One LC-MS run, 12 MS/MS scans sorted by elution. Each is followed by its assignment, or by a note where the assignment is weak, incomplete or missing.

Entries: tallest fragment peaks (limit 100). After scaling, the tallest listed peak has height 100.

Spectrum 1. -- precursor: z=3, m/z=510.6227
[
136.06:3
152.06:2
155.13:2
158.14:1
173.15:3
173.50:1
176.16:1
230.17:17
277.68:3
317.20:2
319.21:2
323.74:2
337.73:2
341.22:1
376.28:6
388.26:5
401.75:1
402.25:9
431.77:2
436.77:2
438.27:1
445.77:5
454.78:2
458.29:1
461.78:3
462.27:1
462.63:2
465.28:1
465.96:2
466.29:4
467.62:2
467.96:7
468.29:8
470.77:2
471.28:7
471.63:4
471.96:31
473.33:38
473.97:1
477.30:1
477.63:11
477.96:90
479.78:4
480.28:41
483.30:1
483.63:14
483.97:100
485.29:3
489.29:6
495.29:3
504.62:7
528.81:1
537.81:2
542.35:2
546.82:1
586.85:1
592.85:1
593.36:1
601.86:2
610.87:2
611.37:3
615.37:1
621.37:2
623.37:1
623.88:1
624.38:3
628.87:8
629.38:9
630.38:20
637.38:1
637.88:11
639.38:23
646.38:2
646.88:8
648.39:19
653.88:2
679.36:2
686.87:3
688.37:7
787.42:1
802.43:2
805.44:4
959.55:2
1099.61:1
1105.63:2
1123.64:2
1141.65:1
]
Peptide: (+229.16)-SK(+229.16)ESS(+79.97)PK(+229.16) [85%]; alternatively (+229.16)-SK(+229.16)ES(+79.97)SPK(+229.16) [10%]
Positional isomers that this scan does not fully resolve.
Mass error: -0.5 ppm | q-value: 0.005 | Species: Homo sapiens | Residues the ladder does not order: none
Annotated peaks (best match): [(376.28, "y1"), (473.33, "y2"), (317.20, "b1"), (337.73, "b2++"), (402.25, "b3++"), (445.77, "b4++"), (542.35, "y3-H3PO4"), (629.38, "y4-H3PO4"), (436.77, "b4-H2O++"), (959.55, "b5-H3PO4"), (480.28, "b5-H3PO4++"), (528.81, "b6-H3PO4++"), (477.96, "precursor-H3PO4+++"), (504.62, "precursor-H2O+++"), (230.17, "whole tag")]

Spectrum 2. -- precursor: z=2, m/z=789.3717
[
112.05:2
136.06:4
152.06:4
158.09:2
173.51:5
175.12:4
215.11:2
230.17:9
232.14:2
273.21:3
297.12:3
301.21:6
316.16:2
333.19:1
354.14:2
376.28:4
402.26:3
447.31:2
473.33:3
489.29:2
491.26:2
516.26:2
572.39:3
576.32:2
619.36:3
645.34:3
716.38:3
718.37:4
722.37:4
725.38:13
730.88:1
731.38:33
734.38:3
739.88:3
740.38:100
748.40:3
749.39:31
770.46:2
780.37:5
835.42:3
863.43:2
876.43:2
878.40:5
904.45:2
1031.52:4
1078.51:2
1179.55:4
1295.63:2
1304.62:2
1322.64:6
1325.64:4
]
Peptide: (+229.16)-ATSSS(+79.97)SGSLSATGR [95%]
Mass error: -0.5 ppm | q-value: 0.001 | Species: Homo sapiens | Residues the ladder does not order: G7-L9, S10-A11
Annotated peaks: [(175.12, "y1"), (232.14, "y2"), (333.19, "y3"), (491.26, "y5"), (748.40, "y8"), (835.42, "y9"), (301.21, "b1"), (402.26, "b2"), (489.29, "b3"), (576.32, "b4"), (158.09, "y1-NH3"), (215.11, "y2-NH3"), (316.16, "y3-NH3"), (904.45, "y10-H3PO4"), (1078.51, "y12-H3PO4"), (1179.55, "y13-H3PO4"), (645.34, "b5-H3PO4"), (876.43, "b8-H3PO4"), (273.21, "a1"), (740.38, "precursor-H3PO4++"), (780.37, "precursor-H2O++"), (230.17, "whole tag")]

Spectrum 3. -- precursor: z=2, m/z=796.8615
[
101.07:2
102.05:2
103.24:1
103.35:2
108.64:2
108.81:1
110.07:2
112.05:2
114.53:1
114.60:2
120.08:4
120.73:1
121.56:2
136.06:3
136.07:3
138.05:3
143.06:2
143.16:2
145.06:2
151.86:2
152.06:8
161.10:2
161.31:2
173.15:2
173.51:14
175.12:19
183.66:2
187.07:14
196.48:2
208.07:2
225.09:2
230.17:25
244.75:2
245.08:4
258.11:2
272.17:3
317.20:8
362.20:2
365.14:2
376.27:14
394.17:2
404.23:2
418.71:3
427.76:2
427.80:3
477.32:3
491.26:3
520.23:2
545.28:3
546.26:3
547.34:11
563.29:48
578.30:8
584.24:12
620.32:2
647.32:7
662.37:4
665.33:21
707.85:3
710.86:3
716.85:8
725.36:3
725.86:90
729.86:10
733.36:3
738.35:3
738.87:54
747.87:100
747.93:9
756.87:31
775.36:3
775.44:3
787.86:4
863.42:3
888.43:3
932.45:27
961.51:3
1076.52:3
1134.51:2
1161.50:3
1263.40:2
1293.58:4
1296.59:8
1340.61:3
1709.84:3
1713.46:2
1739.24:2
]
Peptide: (+229.16)-SSSSSPTS(+79.97)PGSFR [98%]
Mass error: +0.1 ppm | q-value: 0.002 | Species: Homo sapiens | Residues the ladder does not order: P6-T7, P9-F12
Annotated peaks: [(175.12, "y1"), (563.29, "y5"), (317.20, "b1"), (404.23, "b2"), (491.26, "b3"), (578.30, "b4"), (665.33, "b5"), (863.42, "b7"), (545.28, "y5-H2O"), (546.26, "y5-NH3"), (733.36, "y7-H3PO4"), (647.32, "b5-H2O"), (932.45, "b8-H3PO4"), (747.87, "precursor-H3PO4++"), (787.86, "precursor-H2O++"), (120.08, "imm F"), (230.17, "whole tag")]

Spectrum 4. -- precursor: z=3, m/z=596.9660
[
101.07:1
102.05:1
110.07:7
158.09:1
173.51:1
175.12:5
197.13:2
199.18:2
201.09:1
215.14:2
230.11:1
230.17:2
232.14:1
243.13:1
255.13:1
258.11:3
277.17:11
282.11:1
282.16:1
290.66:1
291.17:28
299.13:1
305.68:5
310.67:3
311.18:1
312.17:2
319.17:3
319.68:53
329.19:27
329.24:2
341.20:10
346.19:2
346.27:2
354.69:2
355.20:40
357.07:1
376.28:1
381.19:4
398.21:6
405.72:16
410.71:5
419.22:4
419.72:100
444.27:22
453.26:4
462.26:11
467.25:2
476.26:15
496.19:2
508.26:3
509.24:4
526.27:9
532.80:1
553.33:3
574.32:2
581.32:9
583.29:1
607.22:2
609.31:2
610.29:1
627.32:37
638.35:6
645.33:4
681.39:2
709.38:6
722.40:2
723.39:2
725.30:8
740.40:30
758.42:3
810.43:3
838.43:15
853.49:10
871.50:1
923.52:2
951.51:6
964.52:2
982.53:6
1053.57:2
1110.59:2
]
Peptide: (+229.16)-VDHGAEIITQS(+79.97)PGR [99%]
Mass error: -0.5 ppm | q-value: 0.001 | Species: Homo sapiens | Residues the ladder does not order: T9-Q10
Annotated peaks: [(175.12, "y1"), (232.14, "y2"), (329.19, "y3"), (496.19, "y4"), (725.30, "y6"), (329.24, "b1"), (444.27, "b2"), (581.32, "b3"), (291.17, "b3++"), (638.35, "b4"), (319.68, "b4++"), (709.38, "b5"), (355.20, "b5++"), (838.43, "b6"), (419.72, "b6++"), (951.51, "b7"), (476.26, "b7++"), (532.80, "b8++"), (158.09, "y1-NH3"), (311.18, "y3-H2O"), (312.17, "y3-NH3"), (398.21, "y4-H3PO4"), (526.27, "y5-H3PO4"), (607.22, "y5-NH3"), (627.32, "y6-H3PO4"), (740.40, "y7-H3PO4"), (853.49, "y8-H3PO4"), (982.53, "y9-H3PO4"), (1053.57, "y10-H3PO4"), (1110.59, "y11-H3PO4"), (282.16, "b3-H2O++"), (310.67, "b4-H2O++"), (346.19, "b5-H2O++"), (410.71, "b6-H2O++"), (467.25, "b7-H2O++"), (574.32, "b9-H2O++"), (553.33, "a3"), (681.39, "a5"), (810.43, "a6"), (923.52, "a7"), (197.13, "internal IT-H2O"), (201.09, "internal AE"), (215.14, "internal IT"), (230.11, "internal TQ"), (243.13, "internal EI"), (258.11, "internal GAE"), (101.07, "imm Q"), (102.05, "imm E"), (110.07, "imm H"), (230.17, "whole tag")]

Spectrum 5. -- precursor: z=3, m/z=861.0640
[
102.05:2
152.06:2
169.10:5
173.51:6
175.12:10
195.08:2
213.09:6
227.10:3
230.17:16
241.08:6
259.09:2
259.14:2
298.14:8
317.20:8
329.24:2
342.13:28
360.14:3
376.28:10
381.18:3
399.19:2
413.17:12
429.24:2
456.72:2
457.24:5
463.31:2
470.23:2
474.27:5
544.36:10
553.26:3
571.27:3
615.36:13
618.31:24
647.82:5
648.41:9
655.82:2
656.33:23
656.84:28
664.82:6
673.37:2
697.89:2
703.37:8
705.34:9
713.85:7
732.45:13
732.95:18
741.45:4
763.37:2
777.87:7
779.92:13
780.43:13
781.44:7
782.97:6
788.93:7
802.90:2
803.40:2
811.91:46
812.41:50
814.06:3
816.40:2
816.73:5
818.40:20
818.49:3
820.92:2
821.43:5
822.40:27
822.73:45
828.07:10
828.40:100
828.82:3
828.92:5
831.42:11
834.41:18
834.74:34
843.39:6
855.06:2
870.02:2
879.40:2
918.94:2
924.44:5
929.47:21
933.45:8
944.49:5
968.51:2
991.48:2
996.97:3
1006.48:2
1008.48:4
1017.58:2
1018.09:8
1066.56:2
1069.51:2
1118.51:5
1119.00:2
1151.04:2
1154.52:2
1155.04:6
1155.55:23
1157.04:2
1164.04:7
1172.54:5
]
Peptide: (+229.16)-SWDSSS(+79.97)PVDRPEPEAASPTTR [80%]; alternatively (+229.16)-SWDSS(+79.97)SPVDRPEPEAASPTTR [15%]
Positional isomers that this scan does not fully resolve.
Species: Homo sapiens
Annotated peaks (best match): [(175.12, "y1"), (474.27, "y4"), (703.37, "y7"), (929.47, "y9"), (1155.55, "y11"), (656.33, "y12++"), (713.85, "y13++"), (811.91, "y15++"), (317.20, "b1"), (618.31, "b3"), (705.34, "b4"), (259.14, "y2-NH3"), (457.24, "y4-NH3"), (456.72, "y9-NH3++"), (647.82, "y12-NH3++"), (802.90, "y15-H2O++"), (803.40, "y15-NH3++"), (933.45, "y18-H3PO4++"), (1172.54, "b9-H3PO4"), (664.82, "b10-H3PO4++"), (777.87, "b12-H3PO4++"), (1155.04, "b20-H3PO4++"), (828.40, "precursor-H3PO4+++"), (855.06, "precursor-H2O+++"), (298.14, "internal PEA"), (553.26, "internal PEAASP"), (102.05, "imm E"), (230.17, "whole tag"), (656.84, "y12++ 13C"), (812.41, "y15++ 13C")]

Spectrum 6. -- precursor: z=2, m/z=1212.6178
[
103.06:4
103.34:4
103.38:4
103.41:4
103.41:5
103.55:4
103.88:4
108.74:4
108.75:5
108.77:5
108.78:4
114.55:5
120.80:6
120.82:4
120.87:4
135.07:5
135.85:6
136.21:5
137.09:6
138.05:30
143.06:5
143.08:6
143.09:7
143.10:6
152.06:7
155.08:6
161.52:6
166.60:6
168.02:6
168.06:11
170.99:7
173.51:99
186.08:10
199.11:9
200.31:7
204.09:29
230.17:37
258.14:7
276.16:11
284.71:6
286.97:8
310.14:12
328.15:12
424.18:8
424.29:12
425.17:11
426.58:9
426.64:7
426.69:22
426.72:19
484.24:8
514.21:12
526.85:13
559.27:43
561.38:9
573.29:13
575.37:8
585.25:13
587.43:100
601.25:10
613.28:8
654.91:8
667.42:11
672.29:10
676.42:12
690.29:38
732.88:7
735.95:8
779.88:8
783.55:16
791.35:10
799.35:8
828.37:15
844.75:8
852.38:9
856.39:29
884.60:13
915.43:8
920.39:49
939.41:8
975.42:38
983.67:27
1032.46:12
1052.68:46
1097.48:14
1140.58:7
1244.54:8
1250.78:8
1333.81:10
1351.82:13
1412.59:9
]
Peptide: (+229.16)-K(+229.16)PVTVS(+79.97)PTTPTSPTEGEAS [90%]
Mass error: -1.2 ppm | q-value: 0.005 | Species: Homo sapiens | Residues the ladder does not order: P2-V3, S6-T9, P10-S12, P13-S19
Annotated peaks: [(690.29, "y7"), (975.42, "y10"), (587.43, "b1"), (783.55, "b3"), (884.60, "b4"), (983.67, "b5"), (672.29, "y7-H2O"), (1052.68, "b6-H3PO4"), (1250.78, "b8-H3PO4"), (676.42, "b9-H3PO4++"), (310.14, "internal PTE-H2O"), (328.15, "internal PTE"), (514.21, "internal PTEGE"), (585.25, "internal PTEGEA"), (613.28, "internal PTSPTE"), (230.17, "whole tag")]

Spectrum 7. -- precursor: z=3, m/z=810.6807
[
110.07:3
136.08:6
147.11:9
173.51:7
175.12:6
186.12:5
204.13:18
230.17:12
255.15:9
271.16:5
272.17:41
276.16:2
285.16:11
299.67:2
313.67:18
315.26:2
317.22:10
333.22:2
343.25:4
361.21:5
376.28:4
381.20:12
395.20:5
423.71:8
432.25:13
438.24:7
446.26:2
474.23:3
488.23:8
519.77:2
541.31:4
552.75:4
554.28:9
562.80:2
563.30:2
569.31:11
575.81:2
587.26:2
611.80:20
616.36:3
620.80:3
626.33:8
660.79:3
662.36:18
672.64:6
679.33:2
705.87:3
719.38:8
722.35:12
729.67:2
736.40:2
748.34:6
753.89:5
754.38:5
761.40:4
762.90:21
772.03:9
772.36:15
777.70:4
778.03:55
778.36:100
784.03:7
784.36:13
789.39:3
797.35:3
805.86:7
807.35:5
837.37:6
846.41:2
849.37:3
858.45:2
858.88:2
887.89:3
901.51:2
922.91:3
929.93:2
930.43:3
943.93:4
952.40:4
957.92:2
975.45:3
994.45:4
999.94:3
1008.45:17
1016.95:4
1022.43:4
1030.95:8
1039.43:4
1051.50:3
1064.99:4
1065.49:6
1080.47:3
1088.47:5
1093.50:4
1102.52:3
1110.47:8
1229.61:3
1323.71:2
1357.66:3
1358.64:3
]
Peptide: (+229.16)-LSSSDRYS(+79.97)DASDDSFSEPR [99%]
Mass error: -0.8 ppm | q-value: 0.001 | Species: Homo sapiens | Residues the ladder does not order: S2-D5, S8-D9, S14-E17
Annotated peaks: [(175.12, "y1"), (272.17, "y2"), (722.35, "y6"), (837.37, "y7"), (952.40, "y8"), (1039.43, "y9"), (1110.47, "y10"), (343.25, "b1"), (719.38, "b5"), (438.24, "b6++"), (519.77, "b7++"), (660.79, "b9++"), (255.15, "y2-NH3"), (807.35, "y14-H3PO4++"), (858.45, "b6-NH3"), (554.28, "b8-H3PO4++"), (611.80, "b9-H3PO4++"), (748.34, "b12-H3PO4++"), (805.86, "b13-H3PO4++"), (849.37, "b14-H3PO4++"), (922.91, "b15-H3PO4++"), (1030.95, "b17-H3PO4++"), (315.26, "a1"), (778.03, "precursor-H3PO4+++"), (136.08, "imm Y"), (230.17, "whole tag"), (778.36, "precursor-H3PO4+++ 13C")]

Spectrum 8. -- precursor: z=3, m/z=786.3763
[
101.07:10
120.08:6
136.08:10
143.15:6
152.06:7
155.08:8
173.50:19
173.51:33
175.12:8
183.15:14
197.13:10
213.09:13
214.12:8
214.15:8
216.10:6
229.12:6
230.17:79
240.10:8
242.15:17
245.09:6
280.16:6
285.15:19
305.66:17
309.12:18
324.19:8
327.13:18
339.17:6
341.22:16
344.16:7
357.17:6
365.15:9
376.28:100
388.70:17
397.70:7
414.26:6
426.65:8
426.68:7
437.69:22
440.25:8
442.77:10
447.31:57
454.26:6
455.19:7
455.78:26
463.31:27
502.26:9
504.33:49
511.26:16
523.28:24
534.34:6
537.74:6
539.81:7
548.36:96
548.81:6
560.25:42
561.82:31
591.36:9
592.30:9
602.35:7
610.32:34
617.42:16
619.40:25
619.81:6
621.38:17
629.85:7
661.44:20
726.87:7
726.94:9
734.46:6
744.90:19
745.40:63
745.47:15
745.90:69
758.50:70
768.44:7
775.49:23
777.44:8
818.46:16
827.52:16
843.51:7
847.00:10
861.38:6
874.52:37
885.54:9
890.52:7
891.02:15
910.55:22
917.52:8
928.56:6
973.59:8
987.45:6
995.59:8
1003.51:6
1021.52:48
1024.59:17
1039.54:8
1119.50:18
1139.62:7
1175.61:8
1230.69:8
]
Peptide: (+229.16)-SHSS(+79.97)PSLNPDTS(+79.97)PITAK(+229.16) [50%]; alternatively (+229.16)-SHS(+79.97)SPSLNPDTS(+79.97)PITAK(+229.16) [45%]
Positional isomers that this scan does not fully resolve.
Species: Homo sapiens
Annotated peaks (best match): [(376.28, "y1"), (447.31, "y2"), (548.36, "y3"), (661.44, "y4"), (758.50, "y5"), (619.81, "y9++"), (454.26, "b2"), (1119.50, "b8"), (560.25, "b8++"), (827.52, "y6-H3PO4"), (414.26, "y6-H3PO4++"), (928.56, "y7-H3PO4"), (523.28, "b3-H2O"), (610.32, "b4-H3PO4"), (305.66, "b4-H3PO4++"), (397.70, "b6-H3PO4++"), (437.69, "b6-H2O++"), (987.45, "b7-H2O"), (1021.52, "b8-H3PO4"), (511.26, "b8-H3PO4++"), (327.13, "internal NPD"), (230.17, "whole tag")]

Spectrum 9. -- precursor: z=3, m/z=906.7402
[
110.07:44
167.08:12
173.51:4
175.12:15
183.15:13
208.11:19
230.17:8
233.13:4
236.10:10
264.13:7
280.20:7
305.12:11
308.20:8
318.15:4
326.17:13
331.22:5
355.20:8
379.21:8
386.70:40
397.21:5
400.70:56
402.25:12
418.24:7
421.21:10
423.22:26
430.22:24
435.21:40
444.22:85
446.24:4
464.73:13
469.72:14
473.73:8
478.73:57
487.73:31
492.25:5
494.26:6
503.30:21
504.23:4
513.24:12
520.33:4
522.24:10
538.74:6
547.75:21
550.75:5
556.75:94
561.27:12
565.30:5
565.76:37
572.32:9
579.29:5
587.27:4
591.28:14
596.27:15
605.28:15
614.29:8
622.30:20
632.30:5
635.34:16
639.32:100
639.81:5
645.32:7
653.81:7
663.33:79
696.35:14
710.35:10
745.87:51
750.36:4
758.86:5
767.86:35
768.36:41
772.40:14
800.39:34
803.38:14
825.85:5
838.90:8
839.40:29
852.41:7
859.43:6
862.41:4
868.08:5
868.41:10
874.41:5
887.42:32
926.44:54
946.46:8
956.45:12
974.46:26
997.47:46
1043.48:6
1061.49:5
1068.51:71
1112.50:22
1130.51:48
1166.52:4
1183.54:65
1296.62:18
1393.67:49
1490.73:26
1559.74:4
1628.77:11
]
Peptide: (+229.16)-TATC(+57.02)HSSSS(+79.97)PPIDAASAEPYGFR [90%]; alternatively (+229.16)-TATC(+57.02)HSSS(+79.97)SPPIDAASAEPYGFR [5%]
Positional isomers that this scan does not fully resolve.
Mass error: -0.3 ppm | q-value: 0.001 | Species: Homo sapiens | Residues the ladder does not order: P19-Y20, G21-F22
Annotated peaks (best match): [(175.12, "y1"), (379.21, "y3"), (639.32, "y5"), (768.36, "y6"), (839.40, "y7"), (926.44, "y8"), (997.47, "y9"), (1068.51, "y10"), (1183.54, "y11"), (1296.62, "y12"), (1393.67, "y13"), (1490.73, "y14"), (745.87, "y14++"), (331.22, "b1"), (402.25, "b2"), (503.30, "b3"), (663.33, "b4"), (800.39, "b5"), (400.70, "b5++"), (887.42, "b6"), (444.22, "b6++"), (974.46, "b7"), (487.73, "b7++"), (1061.49, "b8"), (825.85, "b13++"), (622.30, "y5-NH3"), (750.36, "y6-H2O"), (1166.52, "y11-NH3"), (639.81, "y12-H2O++"), (1559.74, "y15-H3PO4"), (645.32, "b4-H2O"), (435.21, "b6-H2O++"), (956.45, "b7-H2O"), (478.73, "b7-H2O++"), (1043.48, "b8-H2O"), (522.24, "b8-H2O++"), (1130.51, "b9-H3PO4"), (565.76, "b9-H3PO4++"), (614.29, "b10-H3PO4++"), (635.34, "a4"), (772.40, "a5"), (859.43, "a6"), (946.46, "a7"), (308.20, "internal PPI"), (318.15, "internal PYG"), (326.17, "internal PID"), (397.21, "internal PIDA"), (423.22, "internal PPID"), (494.26, "internal PPIDA"), (565.30, "internal PPIDAA"), (110.07, "imm H"), (230.17, "whole tag")]

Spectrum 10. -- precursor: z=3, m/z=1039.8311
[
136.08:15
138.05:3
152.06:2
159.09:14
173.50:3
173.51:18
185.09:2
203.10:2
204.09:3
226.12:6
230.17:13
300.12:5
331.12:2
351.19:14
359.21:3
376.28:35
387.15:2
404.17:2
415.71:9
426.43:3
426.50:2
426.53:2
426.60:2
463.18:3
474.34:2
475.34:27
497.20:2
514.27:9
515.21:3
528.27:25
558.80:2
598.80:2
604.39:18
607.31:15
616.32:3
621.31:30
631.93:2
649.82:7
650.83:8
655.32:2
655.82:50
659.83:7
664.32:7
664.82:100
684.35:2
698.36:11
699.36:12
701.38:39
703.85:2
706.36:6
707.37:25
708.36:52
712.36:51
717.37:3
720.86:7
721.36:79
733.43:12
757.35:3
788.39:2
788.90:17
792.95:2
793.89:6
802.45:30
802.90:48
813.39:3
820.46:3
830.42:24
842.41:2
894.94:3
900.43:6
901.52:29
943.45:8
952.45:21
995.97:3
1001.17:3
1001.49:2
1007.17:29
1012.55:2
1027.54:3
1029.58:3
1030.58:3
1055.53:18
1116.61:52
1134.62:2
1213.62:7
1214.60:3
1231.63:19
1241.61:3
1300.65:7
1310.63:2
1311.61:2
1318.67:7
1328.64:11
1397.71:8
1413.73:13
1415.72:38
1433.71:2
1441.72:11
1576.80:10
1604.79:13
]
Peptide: (+229.16)-ERADEPQWSLYPSDSQVS(+79.97)EEVK(+229.16) [99%]
Mass error: -1.0 ppm | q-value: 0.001 | Species: Homo sapiens | Residues the ladder does not order: R2-D4, P6-Q7, P12-S13, Q16-V17
Annotated peaks: [(376.28, "y1"), (475.34, "y2"), (604.39, "y3"), (733.43, "y4"), (900.43, "y5"), (757.35, "y11++"), (359.21, "b1"), (701.38, "b4"), (351.19, "b4++"), (830.42, "b5"), (415.71, "b5++"), (1055.53, "b7"), (528.27, "b7++"), (1241.61, "b8"), (621.31, "b8++"), (1328.64, "b9"), (664.82, "b9++"), (1441.72, "b10"), (721.36, "b10++"), (1604.79, "b11"), (802.90, "b11++"), (894.94, "b13++"), (952.45, "b14++"), (995.97, "b15++"), (802.45, "y5-H3PO4"), (901.52, "y6-H3PO4"), (1029.58, "y7-H3PO4"), (1116.61, "y8-H3PO4"), (558.80, "y8-H3PO4++"), (1231.63, "y9-H3PO4"), (616.32, "y9-H3PO4++"), (1318.67, "y10-H3PO4"), (659.83, "y10-H3PO4++"), (1415.72, "y11-H3PO4"), (708.36, "y11-H3PO4++"), (684.35, "b4-NH3"), (813.39, "b5-NH3"), (1310.63, "b9-H2O"), (1311.61, "b9-NH3"), (655.82, "b9-H2O++"), (712.36, "b10-H2O++"), (793.89, "b11-H2O++"), (943.45, "b14-H2O++"), (1027.54, "a7"), (1213.62, "a8"), (1300.65, "a9"), (1413.73, "a10"), (1576.80, "a11"), (1007.17, "precursor-H3PO4+++"), (185.09, "internal PS"), (226.12, "internal PQ"), (300.12, "internal PSD"), (331.12, "internal DSQ"), (387.15, "internal PSDS"), (463.18, "internal YPSD"), (515.21, "internal PSDSQ"), (136.08, "imm Y"), (159.09, "imm W"), (230.17, "whole tag"), (1030.58, "y7-H3PO4 13C")]

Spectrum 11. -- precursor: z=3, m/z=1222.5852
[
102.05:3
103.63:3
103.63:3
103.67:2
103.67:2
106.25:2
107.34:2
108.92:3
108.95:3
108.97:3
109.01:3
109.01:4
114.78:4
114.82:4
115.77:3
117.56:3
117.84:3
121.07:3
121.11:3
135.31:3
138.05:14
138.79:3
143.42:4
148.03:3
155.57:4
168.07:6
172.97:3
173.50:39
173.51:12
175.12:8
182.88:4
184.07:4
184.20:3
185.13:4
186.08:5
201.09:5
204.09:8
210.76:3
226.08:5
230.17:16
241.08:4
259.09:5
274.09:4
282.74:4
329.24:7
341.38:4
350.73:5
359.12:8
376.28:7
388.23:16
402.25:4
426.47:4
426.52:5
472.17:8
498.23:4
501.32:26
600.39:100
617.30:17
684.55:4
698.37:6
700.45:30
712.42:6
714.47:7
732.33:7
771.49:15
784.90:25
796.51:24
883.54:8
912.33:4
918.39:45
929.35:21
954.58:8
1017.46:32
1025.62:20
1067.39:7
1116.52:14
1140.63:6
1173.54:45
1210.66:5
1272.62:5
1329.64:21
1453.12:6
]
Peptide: (+229.16)-VTAVPVSAADS(+79.97)TEELAEVEEGVGVVGEDNDAAAR [70%]; alternatively (+229.16)-VTAVPVSAADST(+79.97)EELAEVEEGVGVVGEDNDAAAR [25%]
Positional isomers that this scan does not fully resolve.
Species: Homo sapiens
Annotated peaks (best match): [(175.12, "y1"), (388.23, "y4"), (617.30, "y6"), (732.33, "y7"), (918.39, "y9"), (1017.46, "y10"), (1116.52, "y11"), (1173.54, "y12"), (1272.62, "y13"), (1329.64, "y14"), (329.24, "b1"), (501.32, "b3"), (600.39, "b4"), (796.51, "b6"), (883.54, "b7"), (954.58, "b8"), (1025.62, "b9"), (185.13, "internal LA"), (201.09, "internal AE"), (241.08, "internal EE-H2O"), (259.09, "internal EE"), (359.12, "internal EDN"), (102.05, "imm E"), (230.17, "whole tag")]

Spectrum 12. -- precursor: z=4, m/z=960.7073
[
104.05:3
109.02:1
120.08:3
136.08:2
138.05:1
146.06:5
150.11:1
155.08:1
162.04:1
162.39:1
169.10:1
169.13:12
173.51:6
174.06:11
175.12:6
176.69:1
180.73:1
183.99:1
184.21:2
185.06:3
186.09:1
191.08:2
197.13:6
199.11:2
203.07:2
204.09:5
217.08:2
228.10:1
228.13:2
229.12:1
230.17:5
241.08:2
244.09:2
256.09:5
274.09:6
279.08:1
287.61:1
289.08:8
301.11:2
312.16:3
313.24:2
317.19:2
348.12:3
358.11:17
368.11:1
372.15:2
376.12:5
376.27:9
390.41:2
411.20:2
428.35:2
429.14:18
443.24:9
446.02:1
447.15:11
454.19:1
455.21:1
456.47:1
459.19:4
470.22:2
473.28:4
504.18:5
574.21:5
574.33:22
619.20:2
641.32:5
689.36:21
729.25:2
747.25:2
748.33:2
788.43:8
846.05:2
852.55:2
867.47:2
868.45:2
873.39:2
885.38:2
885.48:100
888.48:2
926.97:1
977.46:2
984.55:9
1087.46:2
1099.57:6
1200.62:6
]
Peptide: (+42.01)-MDSAGQDINLNS(+79.97)PNK(+229.16)GLLSDSMTDVPVDTGVAAR [70%]; alternatively (+42.01)-MDSAGQDINLNSPNK(+229.16)GLLS(+79.97)DSMTDVPVDTGVAAR [15%]; alternatively (+42.01)-MDSAGQDINLNSPNK(+229.16)GLLSDS(+79.97)MTDVPVDTGVAAR [15%]
Positional isomers that this scan does not fully resolve.
Species: Homo sapiens
Annotated peaks (best match): [(175.12, "y1"), (317.19, "y3"), (473.28, "y5"), (574.33, "y6"), (689.36, "y7"), (788.43, "y8"), (885.48, "y9"), (443.24, "y9++"), (984.55, "y10"), (1099.57, "y11"), (1200.62, "y12"), (174.06, "b1"), (289.08, "b2"), (376.12, "b3"), (447.15, "b4"), (504.18, "b5"), (747.25, "b7"), (1087.46, "b10"), (867.47, "y9-H2O"), (868.45, "y9-NH3"), (358.11, "b3-H2O"), (429.14, "b4-H2O"), (729.25, "b7-H2O"), (146.06, "a1"), (348.12, "a3"), (169.13, "internal VP-CO"), (185.06, "internal DS-H2O"), (186.09, "internal GQ"), (197.13, "internal VP"), (203.07, "internal DS"), (217.08, "internal TD"), (228.13, "internal IN"), (229.12, "internal DI"), (244.09, "internal QD"), (301.11, "internal GQD"), (312.16, "internal DVP"), (372.15, "internal AGQD"), (470.22, "internal PVDTG"), (852.55, "internal PNK(+229.16)GLL"), (104.05, "imm M"), (230.17, "whole tag")]

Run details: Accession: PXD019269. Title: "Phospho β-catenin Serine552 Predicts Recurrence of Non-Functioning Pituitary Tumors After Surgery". Species sampled: Homo sapiens. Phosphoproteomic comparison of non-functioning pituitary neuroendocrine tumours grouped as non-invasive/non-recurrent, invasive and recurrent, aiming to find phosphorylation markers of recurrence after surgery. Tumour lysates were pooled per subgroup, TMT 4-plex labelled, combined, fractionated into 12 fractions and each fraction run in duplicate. Recorded for this sample: material: pituitary tumour tissue; clinical group: non-functioning pituitary tumour; extract: TiO2 phosphopeptide enrichment; tmt channels: non-invasive/non-recurrent (126), invasive (127, 129), recurrent (130); fraction: bRPLC fraction 7. enzyme=trypsin. Instrument: LTQ Orbitrap (fragmentation by HCD).